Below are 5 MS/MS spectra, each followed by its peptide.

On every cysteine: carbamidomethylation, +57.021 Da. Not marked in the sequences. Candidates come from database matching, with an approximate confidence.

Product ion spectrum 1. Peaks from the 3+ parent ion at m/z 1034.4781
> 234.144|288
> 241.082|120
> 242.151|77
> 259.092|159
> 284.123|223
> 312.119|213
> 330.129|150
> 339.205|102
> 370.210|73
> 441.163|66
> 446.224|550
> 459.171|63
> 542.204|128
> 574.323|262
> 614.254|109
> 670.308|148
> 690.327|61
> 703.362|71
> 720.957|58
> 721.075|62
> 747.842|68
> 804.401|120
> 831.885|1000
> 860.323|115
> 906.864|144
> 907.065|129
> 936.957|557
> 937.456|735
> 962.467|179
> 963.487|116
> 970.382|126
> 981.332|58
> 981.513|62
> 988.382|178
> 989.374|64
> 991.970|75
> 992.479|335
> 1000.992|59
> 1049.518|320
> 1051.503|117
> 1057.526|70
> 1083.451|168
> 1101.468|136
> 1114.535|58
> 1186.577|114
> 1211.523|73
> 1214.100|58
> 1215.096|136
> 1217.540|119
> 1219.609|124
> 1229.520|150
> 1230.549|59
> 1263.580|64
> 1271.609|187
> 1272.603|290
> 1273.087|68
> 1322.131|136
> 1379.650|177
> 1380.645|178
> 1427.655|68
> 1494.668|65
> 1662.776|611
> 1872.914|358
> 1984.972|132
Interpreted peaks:
234.144 y2 +SK
446.224 y4 +PD
574.323 y5 +K
703.362 y6 +E
804.401 y7 +T
962.467 y9 +SA
1049.518 y10 +S
1219.609 y12 +GI
1379.650 y13 +C
690.327 y13^2
1494.668 y14 +D
747.842 y14^2
1662.776 y16 +PA
831.885 y16^2
1872.914 y18 +PL
936.957 y18^2
1000.992 y19^2 +Q
1057.526 y20^2 +I
1214.100 y24^2
1271.609 y25^2 +N(+0.98)
1322.131 y26^2 +T
330.129 b3 +EAE
459.171 b4 +E
860.323 b9
988.382 b10 +Q
1101.468 b11 +I
1229.520 b12 +Q
991.970 y19-H2O^2
992.479 y19-NH3^2
312.119 b3-H2O
441.163 b4-H2O
542.204 b5-H2O
970.382 b10-H2O
1083.451 b11-H2O
1211.523 b12-H2O
241.082 internal-EE-H2O
242.151 internal-QI
259.092 internal-EE
284.123 internal-PAD
339.205 internal-IQP
370.210 internal-QIQ
937.456 y18^2 13C
1380.645 y13 13C
Sequence: EAEETN(+0.98)GGAQIQPLPADCGISSATEKPDSK (99%)

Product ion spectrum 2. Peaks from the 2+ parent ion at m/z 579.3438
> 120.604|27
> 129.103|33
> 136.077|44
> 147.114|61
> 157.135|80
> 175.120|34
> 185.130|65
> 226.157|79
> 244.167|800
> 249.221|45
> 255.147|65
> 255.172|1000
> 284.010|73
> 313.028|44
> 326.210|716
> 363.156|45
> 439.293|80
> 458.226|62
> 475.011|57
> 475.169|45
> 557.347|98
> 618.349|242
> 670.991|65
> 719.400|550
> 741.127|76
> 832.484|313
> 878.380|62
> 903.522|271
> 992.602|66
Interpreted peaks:
147.114 y1 +K
244.167 y2 +P
618.349 y6
719.400 y7 +T
832.484 y8 +I
903.522 y9 +A
255.172 b2 +(+42.01)-VL
326.210 b3 +A
439.293 b4 +I
129.103 y1-H2O
226.157 y2-H2O
157.135 internal-LA-CO
185.130 internal-LA
363.156 internal-TSSS
Sequence: (+42.01)-VLAITSSSIPK (99%)

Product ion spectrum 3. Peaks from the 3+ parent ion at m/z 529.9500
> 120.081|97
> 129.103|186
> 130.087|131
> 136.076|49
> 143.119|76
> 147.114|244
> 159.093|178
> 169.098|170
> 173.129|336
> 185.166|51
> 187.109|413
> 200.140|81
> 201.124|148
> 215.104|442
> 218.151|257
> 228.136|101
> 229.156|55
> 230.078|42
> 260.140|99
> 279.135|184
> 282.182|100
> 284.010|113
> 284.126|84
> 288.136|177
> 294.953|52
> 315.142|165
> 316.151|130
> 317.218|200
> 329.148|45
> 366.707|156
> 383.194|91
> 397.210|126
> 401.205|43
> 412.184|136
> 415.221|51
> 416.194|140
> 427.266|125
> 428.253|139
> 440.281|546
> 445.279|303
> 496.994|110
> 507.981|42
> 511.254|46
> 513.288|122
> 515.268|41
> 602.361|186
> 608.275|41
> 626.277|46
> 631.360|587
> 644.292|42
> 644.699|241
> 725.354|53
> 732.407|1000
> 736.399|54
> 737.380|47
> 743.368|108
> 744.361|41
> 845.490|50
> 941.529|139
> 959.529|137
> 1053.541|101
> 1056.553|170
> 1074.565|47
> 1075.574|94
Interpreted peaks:
147.114 y1 +K
218.151 y2 +A
317.218 y3 +V
445.279 y4 +Q
631.360 y5 +W
732.407 y6 +T
366.707 y6^2
845.490 y7 +L
959.529 y9 +GG
1074.565 y10 +D
215.104 b2 +VD
401.205 b4 +VS
743.368 b8
129.103 y1-H2O
130.087 y1-NH3
200.140 y2-H2O
201.124 y2-NH3
427.266 y4-H2O
428.253 y4-NH3
941.529 y9-H2O
1056.553 y10-H2O
383.194 b4-H2O
725.354 b8-H2O
187.109 a2
228.136 internal-QV
230.078 internal-DGG
260.140 internal-TW-CO
288.136 internal-TW
316.151 internal-SLD
415.221 internal-DVSL
416.194 internal-TWQ
159.093 immonium W
Sequence: VDVSLDGGLTWQVAK (90%)

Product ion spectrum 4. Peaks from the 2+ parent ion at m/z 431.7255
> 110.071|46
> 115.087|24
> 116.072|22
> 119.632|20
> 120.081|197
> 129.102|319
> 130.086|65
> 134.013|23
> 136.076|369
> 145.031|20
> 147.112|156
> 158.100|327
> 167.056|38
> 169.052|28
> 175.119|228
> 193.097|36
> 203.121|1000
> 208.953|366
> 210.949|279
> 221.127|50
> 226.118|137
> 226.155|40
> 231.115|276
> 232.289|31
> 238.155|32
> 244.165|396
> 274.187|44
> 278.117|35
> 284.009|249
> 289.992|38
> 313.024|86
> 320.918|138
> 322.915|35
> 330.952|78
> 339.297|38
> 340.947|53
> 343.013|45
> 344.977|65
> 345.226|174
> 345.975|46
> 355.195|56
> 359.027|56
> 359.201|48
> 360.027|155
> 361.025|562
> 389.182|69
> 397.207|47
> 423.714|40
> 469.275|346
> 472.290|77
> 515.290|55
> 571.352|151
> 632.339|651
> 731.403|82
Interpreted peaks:
147.112 y1 +K
244.165 y2 +P
469.275 y4 +PQ
632.339 y5 +Y
731.403 y6 +V
231.115 b2 +MV
129.102 y1-H2O
130.086 y1-NH3
226.155 y2-H2O
355.195 y3-NH3
203.121 a2
226.118 internal-PQ
389.182 internal-YPQ
136.076 immonium Y
Sequence: MVYPQPK (90%)

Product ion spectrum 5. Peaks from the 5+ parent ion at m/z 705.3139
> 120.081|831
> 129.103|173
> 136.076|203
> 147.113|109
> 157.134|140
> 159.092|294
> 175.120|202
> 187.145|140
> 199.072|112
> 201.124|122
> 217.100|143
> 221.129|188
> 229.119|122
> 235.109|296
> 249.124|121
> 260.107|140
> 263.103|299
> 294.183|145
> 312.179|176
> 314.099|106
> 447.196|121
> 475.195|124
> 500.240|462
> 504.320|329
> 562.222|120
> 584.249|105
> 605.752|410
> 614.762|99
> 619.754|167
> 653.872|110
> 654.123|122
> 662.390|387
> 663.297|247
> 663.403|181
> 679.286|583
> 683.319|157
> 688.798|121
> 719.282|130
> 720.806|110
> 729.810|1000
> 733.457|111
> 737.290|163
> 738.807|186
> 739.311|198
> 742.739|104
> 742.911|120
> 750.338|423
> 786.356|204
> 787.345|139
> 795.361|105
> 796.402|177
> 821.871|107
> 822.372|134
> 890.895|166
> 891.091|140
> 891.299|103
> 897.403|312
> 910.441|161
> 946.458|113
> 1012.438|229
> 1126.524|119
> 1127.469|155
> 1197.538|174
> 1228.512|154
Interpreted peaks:
175.120 y1 +R
312.179 y2 +H
500.240 y4 +GM
663.297 y5 +Y
750.338 y6 +S
897.403 y7 +F
1012.438 y8 +D
1127.469 y9 +D
1228.512 y10 +T
614.762 y10^2
738.807 y12^2 +TF
795.361 y13^2 +I
263.103 b2 +FD
737.290 b7
605.752 y10-H2O^2
679.286 y11-H2O^2
729.810 y12-H2O^2
786.356 y13-H2O^2
821.871 y14-H2O^2
822.372 y14-NH3^2
719.282 b7-H2O
235.109 a2
221.129 internal-TF-CO
249.124 internal-TF
584.249 internal-PSFHD
683.319 internal-PSFHDV
120.081 immonium F
136.076 immonium Y
159.092 immonium W
739.311 y12^2 13C
Sequence: FDSGSGWPSFHDVINSEAITFTDDFSYGMHR (90%)

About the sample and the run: Derived from Homo sapiens. Digestion was done with trypsin. The method of fragmentation was HCD.